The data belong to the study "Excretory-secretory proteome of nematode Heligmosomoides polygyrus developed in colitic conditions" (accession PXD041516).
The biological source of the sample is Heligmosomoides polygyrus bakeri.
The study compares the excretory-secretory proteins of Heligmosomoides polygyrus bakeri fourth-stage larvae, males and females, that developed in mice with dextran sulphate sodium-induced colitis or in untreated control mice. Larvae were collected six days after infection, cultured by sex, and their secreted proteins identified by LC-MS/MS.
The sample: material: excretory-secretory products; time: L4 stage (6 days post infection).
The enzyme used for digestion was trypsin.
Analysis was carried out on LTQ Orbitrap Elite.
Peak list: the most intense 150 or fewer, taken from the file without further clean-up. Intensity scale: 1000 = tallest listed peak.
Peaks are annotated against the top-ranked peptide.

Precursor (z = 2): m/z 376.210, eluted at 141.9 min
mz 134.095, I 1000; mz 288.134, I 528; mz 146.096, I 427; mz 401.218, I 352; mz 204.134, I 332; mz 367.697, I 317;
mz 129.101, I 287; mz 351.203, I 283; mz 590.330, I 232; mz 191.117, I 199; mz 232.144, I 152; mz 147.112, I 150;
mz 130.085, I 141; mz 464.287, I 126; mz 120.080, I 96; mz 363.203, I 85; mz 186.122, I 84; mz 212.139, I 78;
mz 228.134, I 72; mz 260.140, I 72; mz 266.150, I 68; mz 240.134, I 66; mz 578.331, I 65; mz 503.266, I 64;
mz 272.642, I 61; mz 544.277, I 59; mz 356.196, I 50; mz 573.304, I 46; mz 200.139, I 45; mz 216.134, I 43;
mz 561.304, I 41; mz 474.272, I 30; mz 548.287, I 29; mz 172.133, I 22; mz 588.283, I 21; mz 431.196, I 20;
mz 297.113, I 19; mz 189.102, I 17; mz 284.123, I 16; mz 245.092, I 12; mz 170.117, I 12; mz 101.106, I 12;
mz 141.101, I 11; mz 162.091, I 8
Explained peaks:
  147.112 y1
  204.134 y2
  351.203 y3
  401.218 b4
  548.287 b5
  129.101 y1-H2O
  130.085 y1-NH3
  186.122 y2-H2O
  240.134 b2-NH3
  588.283 b6-NH3
  101.106 a1
  367.697 p-NH3 2+
  120.080 Imm-F
Best match: KQSGFGK, moderate